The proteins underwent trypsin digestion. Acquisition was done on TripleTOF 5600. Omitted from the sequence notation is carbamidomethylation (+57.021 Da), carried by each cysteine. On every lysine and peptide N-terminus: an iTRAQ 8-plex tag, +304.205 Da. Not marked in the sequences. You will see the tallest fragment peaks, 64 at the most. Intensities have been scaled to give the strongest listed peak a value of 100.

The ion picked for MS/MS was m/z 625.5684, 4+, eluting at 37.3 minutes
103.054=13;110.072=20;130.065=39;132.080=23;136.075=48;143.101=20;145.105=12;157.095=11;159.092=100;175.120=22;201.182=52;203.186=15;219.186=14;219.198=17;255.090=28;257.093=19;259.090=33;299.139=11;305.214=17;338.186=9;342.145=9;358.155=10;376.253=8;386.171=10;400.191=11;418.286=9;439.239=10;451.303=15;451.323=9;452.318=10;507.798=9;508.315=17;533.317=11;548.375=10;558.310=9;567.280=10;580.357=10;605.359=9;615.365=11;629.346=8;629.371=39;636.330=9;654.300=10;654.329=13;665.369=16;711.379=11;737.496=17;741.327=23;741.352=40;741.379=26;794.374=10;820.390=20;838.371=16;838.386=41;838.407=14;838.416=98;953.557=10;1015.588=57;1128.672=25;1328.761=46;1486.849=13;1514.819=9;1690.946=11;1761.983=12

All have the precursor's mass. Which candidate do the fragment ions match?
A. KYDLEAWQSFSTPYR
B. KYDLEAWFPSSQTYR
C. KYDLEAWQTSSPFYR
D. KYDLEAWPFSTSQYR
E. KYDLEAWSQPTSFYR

B, peptide KYDLEAWFPSSQTYR. The matched b and y ions number 9 for A, 14 for B, 9 for C, 11 for D and 9 for E.

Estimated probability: 0.99
Fragment matches:
y1	175.12
y2	338.19
y3	439.24
y4	567.28
y5	654.33
y6	741.35
y7	838.41
b1	737.50
b3	1015.59
b3 2+	508.32
b4	1128.67
b5 2+	629.37
b6	1328.76
b7	1514.82
y5-H2O	636.33
y7-H2O	820.39
a7	1486.85
imm. Y	136.08
imm. W	159.09
whole tag	305.21